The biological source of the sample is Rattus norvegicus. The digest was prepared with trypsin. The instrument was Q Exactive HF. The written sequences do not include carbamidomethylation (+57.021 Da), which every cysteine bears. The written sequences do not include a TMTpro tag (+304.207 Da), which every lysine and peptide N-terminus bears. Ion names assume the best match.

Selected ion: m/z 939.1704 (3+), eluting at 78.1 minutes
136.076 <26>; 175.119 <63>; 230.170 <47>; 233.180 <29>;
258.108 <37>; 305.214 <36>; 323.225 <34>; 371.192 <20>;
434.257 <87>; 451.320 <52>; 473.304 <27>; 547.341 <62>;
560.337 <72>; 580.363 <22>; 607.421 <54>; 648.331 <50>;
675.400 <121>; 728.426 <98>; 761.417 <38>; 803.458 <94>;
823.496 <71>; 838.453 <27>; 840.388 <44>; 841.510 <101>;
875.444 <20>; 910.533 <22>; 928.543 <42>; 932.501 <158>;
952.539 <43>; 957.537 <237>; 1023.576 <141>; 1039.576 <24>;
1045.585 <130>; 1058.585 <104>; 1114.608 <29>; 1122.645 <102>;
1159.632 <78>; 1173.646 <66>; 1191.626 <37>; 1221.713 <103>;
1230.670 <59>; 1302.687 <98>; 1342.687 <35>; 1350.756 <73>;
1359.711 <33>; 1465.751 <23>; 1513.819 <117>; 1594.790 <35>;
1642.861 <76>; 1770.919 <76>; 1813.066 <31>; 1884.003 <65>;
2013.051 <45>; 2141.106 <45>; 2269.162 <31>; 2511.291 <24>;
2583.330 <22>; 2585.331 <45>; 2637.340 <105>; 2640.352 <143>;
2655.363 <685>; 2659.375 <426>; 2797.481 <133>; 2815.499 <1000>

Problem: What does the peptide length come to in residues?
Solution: Length: 18 residues.

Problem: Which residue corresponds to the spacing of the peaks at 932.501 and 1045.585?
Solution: They sit 113.084 apart, and that matches leucine or isoleucine (L/I) (residue mass 113.084).

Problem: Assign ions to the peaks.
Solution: 136.076 -> immonium Y, 175.119 -> y1, 305.214 -> cleaved tag, 371.192 -> internal QEL, 434.257 -> b1, 547.341 -> b2, 607.421 -> y2, 675.400 -> b3, 803.458 -> b4, 823.496 -> y4, 932.501 -> b5, 952.539 -> y5, 1023.576 -> y6, 1045.585 -> b6, 1122.645 -> y7, 1173.646 -> b7, 1191.626 -> y17++, 1221.713 -> y8, 1302.687 -> b8, 1350.756 -> y9, 1465.751 -> b9, 1513.819 -> y10, 1594.790 -> b10, 1642.861 -> y11, 1770.919 -> y12, 1884.003 -> y13, 2013.051 -> y14, 2141.106 -> y15, 2269.162 -> y16, 2815.499 -> precursor

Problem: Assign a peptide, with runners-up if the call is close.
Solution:
1. ELQQELQEYEVVAESEKR, probability 0.99